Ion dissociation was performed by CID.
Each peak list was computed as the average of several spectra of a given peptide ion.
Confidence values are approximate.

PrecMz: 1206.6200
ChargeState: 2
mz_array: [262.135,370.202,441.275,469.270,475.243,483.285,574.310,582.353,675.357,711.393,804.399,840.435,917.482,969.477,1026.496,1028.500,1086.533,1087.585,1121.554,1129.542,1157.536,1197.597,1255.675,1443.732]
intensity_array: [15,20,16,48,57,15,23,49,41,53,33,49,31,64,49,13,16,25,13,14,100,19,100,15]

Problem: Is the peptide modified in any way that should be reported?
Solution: No, nothing to report.

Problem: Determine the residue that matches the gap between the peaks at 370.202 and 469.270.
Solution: gap=99.068; residue=valine (V); residue mass=99.068

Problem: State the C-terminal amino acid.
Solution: Lysine (K)

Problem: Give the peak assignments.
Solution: 1255.675: y12, 1157.536: b12, 969.477: b10, 475.243: y4, 711.393: b8, 840.435: b9, 1026.496: b11, 582.353: b7, 469.270: b6, 675.357: y6, 804.399: y7, 917.482: y8, 1087.585: y10, 574.310: y5, 370.202: b5, 1197.597: precursor-18^2+, 441.275: a6, 262.135: y2, 1443.732: y14, 1129.542: a12, 1121.554: y22^2+

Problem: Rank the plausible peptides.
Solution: VAAAGVLEEEGMPAGLLETVNVDK (confidence 0.99)

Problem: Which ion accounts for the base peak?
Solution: m/z 1255.675 is labelled y12, which refers to the last 12 residues (PAGLLETVNVDK), charge 1+.

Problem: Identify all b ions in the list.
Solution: b5, b6, b7, b8, b9, b10, b11 and b12.

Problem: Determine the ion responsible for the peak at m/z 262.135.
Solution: m/z: 262.135 | Ion: y2 | Description: the last 2 residues (DK), charge 1+